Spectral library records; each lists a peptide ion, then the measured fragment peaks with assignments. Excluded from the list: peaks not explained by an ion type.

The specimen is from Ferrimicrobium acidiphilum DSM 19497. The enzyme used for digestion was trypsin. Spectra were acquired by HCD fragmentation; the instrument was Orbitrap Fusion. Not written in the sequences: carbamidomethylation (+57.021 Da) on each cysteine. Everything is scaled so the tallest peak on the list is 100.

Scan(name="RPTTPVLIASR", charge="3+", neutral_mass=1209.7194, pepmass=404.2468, mz=np.array([262.150, 333.190, 438.248, 446.273, 456.257, 559.357, 624.385, 652.381, 765.463]), i=np.array([26, 63, 25, 85, 92, 100, 54, 85, 36]), ann=["y2", "y3", "b4-H2O", "y4", "b4", "y5", "a6", "b6", "b7"])
Confidence: 99%

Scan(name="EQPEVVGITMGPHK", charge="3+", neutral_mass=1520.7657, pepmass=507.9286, mz=np.array([199.108, 227.103, 240.098, 241.082, 258.109, 326.172, 335.671, 381.225, 420.724, 422.230, 425.240, 438.247, 470.259, 482.262, 519.794, 569.288, 583.275, 584.311, 595.346, 623.836, 632.842, 670.336, 739.365, 783.420, 822.431, 840.441, 939.510, 1038.578, 1167.620]), i=np.array([12, 42, 46, 9, 20, 48, 10, 9, 7, 48, 16, 25, 8, 13, 8, 25, 6, 6, 11, 7, 100, 53, 7, 11, 6, 75, 45, 34, 10]), ann=["int(PE-CO)", "int(PE)", "b2-H2O", "b2-NH3", "b2", "int(PEV)", "y6²⁺", "y3", "y8²⁺", "y12³⁺", "int(PEVV)", "y4", "y9²⁺", "int(PEVVG)", "y10²⁺", "y5", "b5", "y11²⁺", "int(PEVVGI)", "y12-H2O²⁺", "y12²⁺", "y6", "b7", "y7", "y8-H2O", "y8", "y9", "y10", "y11"])
Confidence: 99%

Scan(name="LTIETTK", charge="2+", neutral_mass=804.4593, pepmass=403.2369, mz=np.array([187.143, 215.139, 349.208, 478.251, 591.333, 692.388]), i=np.array([47, 31, 51, 63, 73, 100]), ann=["a2", "b2", "y3", "y4", "y5", "y6"])
Confidence: 99%

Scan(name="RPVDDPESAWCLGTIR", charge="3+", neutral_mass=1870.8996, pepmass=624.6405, mz=np.array([159.092, 175.119, 405.194, 439.706, 444.724, 446.274, 453.240, 475.224, 484.231, 559.359, 577.269, 583.286, 680.338, 719.390, 809.382, 878.403, 896.413, 905.468, 939.456, 949.446, 967.452, 976.507, 1063.540, 1153.532]), i=np.array([45, 9, 9, 19, 10, 57, 15, 21, 10, 58, 9, 54, 12, 100, 25, 28, 18, 66, 11, 13, 96, 16, 23, 27]), ann=["imm. W", "y1", "b7²⁺", "b8-H2O²⁺", "y7-NH3²⁺", "y4", "y7²⁺", "b9-H2O²⁺", "b9²⁺", "y5", "b10²⁺", "b5", "b6", "y6", "b7", "b8-H2O", "b8", "y7", "a9", "b9-H2O", "b9", "y8", "y9", "b10"])
Confidence: 99%